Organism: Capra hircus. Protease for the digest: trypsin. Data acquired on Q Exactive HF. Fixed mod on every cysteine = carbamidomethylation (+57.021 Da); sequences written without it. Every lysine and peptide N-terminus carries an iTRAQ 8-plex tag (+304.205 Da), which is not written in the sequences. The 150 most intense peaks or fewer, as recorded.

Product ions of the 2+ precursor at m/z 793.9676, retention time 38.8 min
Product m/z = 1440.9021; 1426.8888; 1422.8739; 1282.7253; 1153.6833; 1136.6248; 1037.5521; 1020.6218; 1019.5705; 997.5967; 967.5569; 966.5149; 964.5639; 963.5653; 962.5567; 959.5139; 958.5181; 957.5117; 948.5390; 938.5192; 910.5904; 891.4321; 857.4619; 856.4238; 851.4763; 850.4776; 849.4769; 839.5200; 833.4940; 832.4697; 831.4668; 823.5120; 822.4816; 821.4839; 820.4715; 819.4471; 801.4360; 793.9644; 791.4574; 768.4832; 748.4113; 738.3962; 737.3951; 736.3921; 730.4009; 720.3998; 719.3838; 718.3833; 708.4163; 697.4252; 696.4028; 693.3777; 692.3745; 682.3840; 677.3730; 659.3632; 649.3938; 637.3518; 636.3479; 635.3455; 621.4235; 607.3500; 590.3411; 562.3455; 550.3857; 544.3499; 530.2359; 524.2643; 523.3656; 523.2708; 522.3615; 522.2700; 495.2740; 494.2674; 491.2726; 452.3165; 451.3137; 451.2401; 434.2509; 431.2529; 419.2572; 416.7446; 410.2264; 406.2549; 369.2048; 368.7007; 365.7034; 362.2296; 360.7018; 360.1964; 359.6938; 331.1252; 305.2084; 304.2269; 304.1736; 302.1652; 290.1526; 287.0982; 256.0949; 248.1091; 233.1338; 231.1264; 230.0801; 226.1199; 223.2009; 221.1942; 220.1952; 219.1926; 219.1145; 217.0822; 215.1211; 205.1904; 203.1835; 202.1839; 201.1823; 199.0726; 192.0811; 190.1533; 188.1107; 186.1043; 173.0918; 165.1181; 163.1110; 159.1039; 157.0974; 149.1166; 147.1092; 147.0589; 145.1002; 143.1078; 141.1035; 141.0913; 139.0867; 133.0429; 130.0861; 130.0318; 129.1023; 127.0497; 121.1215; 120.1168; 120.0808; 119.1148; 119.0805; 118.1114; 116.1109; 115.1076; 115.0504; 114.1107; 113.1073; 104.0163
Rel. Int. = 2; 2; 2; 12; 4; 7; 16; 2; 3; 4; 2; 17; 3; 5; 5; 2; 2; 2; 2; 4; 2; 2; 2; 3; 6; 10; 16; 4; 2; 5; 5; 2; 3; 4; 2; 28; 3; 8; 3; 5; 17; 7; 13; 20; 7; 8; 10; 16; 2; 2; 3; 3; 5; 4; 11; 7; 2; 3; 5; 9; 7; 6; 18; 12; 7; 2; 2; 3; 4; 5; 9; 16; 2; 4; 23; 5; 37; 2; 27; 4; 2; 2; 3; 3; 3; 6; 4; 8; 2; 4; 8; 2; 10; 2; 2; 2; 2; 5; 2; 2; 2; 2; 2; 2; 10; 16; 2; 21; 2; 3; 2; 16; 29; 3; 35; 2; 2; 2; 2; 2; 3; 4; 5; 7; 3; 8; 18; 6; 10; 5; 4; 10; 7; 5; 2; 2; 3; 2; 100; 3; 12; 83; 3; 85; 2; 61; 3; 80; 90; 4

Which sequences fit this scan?
EGVSAAFAVK
Probability: 99%

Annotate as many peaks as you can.
113.1073 → reporter ion
114.1107 → reporter ion
115.1076 → reporter ion
116.1109 → reporter ion
118.1114 → reporter ion
119.1148 → reporter ion
120.1168 → reporter ion
121.1215 → reporter ion
305.2084 → whole tag
406.2549 → a1
434.2509 → b1
451.3137 → y1
452.3165 → y1 13C
491.2726 → b2
550.3857 → y2
562.3455 → a3
590.3411 → b3
621.4235 → y3
659.3632 → b4-H2O
677.3730 → b4
730.4009 → b5-H2O
748.4113 → b5
768.4832 → y4
791.4574 → a6
793.9644 → precursor++
801.4360 → b6-H2O
819.4471 → b6
839.5200 → y5
938.5192 → a7
966.5149 → b7
997.5967 → y7
1037.5521 → b8
1136.6248 → b9
1153.6833 → y9

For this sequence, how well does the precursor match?
Calc. m/z 793.9717, error -5.2 ppm.

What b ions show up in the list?
b1, b2, b3, b4, b5, b6, b7, b8 and b9.